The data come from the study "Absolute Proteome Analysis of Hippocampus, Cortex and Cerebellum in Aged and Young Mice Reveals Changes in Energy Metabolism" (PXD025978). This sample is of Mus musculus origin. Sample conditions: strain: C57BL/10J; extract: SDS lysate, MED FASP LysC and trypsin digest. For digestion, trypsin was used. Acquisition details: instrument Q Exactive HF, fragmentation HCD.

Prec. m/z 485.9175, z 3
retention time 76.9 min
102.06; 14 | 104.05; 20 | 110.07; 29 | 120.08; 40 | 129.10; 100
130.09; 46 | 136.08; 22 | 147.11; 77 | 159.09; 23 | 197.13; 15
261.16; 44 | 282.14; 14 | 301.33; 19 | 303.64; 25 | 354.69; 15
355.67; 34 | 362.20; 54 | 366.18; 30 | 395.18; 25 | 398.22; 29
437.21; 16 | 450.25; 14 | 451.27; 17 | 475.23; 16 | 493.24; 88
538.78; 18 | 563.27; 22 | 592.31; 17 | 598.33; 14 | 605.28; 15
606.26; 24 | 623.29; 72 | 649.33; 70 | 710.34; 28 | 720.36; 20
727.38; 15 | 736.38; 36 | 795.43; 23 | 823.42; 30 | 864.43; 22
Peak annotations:
m/z 147.11: y1 +K
m/z 261.16: y2 +N
m/z 362.20: y3 +T
m/z 493.24: y4 +M
m/z 592.31: y5 +V
m/z 649.33: y6 +G
m/z 720.36: y7 +A
m/z 395.18: b3 +WAH
m/z 623.29: b5 +LD
m/z 736.38: b6 +I
m/z 864.43: b8 +AG
m/z 129.10: y1-H2O
m/z 130.09: y1-NH3
m/z 475.23: y4-H2O
m/z 605.28: b5-H2O
m/z 366.18: internal HLD
m/z 104.05: M immonium
m/z 110.07: H immonium
m/z 159.09: W immonium
Candidate sequences:
  WAHLDIAGVMTNK (99%)
Modifications: none
Elemental formula: C65H102N18O18S
Calculated monoisotopic mass: 1454.7340 Da
Precursor error: -2.3 ppm
Bond coverage: 9 of 12
Source protein: Cytosol aminopeptidase (Lap3, Q9CPY7)
Location: 477-489
Neutral mass: 1454.731 Da
Residues whose order the peaks leave open: W1-H3, L4-D5